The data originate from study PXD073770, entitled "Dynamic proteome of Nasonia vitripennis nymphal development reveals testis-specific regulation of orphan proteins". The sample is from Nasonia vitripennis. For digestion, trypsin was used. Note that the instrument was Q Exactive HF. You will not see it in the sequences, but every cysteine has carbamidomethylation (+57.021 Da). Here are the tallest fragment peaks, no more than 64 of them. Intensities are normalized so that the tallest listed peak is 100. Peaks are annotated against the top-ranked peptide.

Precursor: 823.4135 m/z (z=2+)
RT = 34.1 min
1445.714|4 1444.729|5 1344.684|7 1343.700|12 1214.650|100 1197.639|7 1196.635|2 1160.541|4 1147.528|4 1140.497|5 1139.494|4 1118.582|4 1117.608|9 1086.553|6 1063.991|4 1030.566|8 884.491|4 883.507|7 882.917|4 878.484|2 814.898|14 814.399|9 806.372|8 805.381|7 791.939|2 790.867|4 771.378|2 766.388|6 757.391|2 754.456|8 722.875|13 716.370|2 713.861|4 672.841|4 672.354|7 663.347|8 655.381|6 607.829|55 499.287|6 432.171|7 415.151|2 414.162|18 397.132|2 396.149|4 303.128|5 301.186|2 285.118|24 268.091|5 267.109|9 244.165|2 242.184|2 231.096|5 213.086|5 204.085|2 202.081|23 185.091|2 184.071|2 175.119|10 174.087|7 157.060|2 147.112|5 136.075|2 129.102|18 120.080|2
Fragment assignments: y_1 = 147.112, y_2 = 244.165, y_3 = 301.186, y_5 = 499.287, y_6 = 655.381, y_7 = 754.456, y_8 = 883.507, y_9 = 1030.566, y_10 = 1117.608, y_11 = 1214.650, y_11 2+ = 607.829, y_12 = 1343.700, y_12 2+ = 672.354, y_13 = 1444.729, y_13 2+ = 722.875, y_14 2+ = 766.388, b_2 = 202.081, b_3 = 303.128, b_4 = 432.171, b_10 = 1147.528, y_1-H2O = 129.102, y_11-H2O = 1196.635, y_11-NH3 = 1197.639, y_12-H2O 2+ = 663.347, y_13-H2O 2+ = 713.861, y_14-H2O 2+ = 757.391, b_2-H2O = 184.071, b_3-H2O = 285.118, b_4-H2O = 414.162, b_4-NH3 = 415.151, a_2 = 174.087, p-H2O 2+ = 814.399, p-NH3 2+ = 814.898, internal PS = 185.091, internal TE-H2O = 213.086, internal TE = 231.096, internal PSFEVR = 716.370, F immonium = 120.080
Plausible peptides:
1) NSTEPSFEVRPTGPK [99%]
Modifications: none
Elemental formula: C71H112N20O25
Calculated monoisotopic mass: 1644.8107 Da
Mass error: +1.0 ppm
Precursor neutral mass: 1644.812 Da